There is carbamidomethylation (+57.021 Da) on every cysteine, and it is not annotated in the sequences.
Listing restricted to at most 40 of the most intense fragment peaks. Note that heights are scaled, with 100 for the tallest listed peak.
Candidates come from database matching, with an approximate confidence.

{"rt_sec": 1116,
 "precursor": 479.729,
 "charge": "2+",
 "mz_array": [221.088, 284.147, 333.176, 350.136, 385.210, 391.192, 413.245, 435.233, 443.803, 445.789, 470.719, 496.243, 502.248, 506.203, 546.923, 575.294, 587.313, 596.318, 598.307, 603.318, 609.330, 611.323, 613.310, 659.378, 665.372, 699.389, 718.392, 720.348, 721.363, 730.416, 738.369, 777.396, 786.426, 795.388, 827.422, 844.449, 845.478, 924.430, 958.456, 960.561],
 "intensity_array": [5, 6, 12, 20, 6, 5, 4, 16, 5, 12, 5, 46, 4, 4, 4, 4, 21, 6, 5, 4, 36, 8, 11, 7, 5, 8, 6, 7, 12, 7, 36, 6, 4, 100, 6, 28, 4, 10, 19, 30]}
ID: YGELYGEK
Confidence: very strong
Mods: none
Molecular formula: C44H63N9O15
Share of listed intensity explained: 53%
Cleavages seen: 5 of 7
Protein: Diaminopimelate epimerase (dapF, A5FP09)
Protein's organism: Flavobacterium johnsoniae
Measured neutral mass: 957.443 Da
Ion assignments: 795.388 = y7 | 496.243 = y4 | 609.330 = y5 | 738.369 = y6 | 350.136 = b3 | 958.456 = precursor | 333.176 = y3 | 720.348 = y6-H2O | 221.088 = b2 | 470.719 = precursor-H2O(2+)

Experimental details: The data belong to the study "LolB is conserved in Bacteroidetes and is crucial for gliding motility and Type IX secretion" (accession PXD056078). The analysed material came from Flavobacterium johnsoniae. The sample was digested using trypsin. Instrument | timsTOF Pro.